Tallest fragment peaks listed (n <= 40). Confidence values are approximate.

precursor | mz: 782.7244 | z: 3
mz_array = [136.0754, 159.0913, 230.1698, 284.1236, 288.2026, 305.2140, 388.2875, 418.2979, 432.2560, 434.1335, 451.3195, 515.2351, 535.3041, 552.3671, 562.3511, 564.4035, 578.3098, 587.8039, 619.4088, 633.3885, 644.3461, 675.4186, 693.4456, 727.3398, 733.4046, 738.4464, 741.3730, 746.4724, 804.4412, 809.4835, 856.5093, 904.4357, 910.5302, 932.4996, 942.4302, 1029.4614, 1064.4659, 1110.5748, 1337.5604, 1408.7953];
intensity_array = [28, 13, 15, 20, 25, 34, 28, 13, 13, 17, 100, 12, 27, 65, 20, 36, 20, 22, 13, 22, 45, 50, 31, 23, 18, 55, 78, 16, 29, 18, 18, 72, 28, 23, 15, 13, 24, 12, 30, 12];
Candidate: [+304.2071]-DFC[+57.0215]SQSC[+57.0215]LSTYELK[+304.2071]
Posterior probability: 0.99
Theoretical neutral mass: 2345.1529 Da | Bond coverage: 7 of 13 | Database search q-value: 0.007 | Protein match: Zinc finger MYM-type protein 4 (ZMYM4, Q5VZL5) | Observed mass: 2345.151 Da
Labelled peaks: 451.32 y1; 564.40 y2; 693.45 y3; 856.51 y4; 727.34 b3; 942.43 b5; 1029.46 b6; 136.08 Y immonium; 305.21 whole tag
Probable co-eluting peptide: [+304.2071]-SDAYYC[+57.0215]TGDVTAWTK[+304.2071]/3 at m/z 782.72, with 552.37 y2; 578.31 b3; 738.45 y3; 741.37 b4; 809.48 y4; 904.44 b5; 910.53 y5; 1064.47 b6; 1337.56 b9

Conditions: Biological source: Homo sapiens. Conditions of this sample: strain: GSC456; material: glioblastoma stem cells; health: glioblastoma; fraction: 04. For digestion, trypsin was used. Measured on Orbitrap Fusion Lumos (HCD).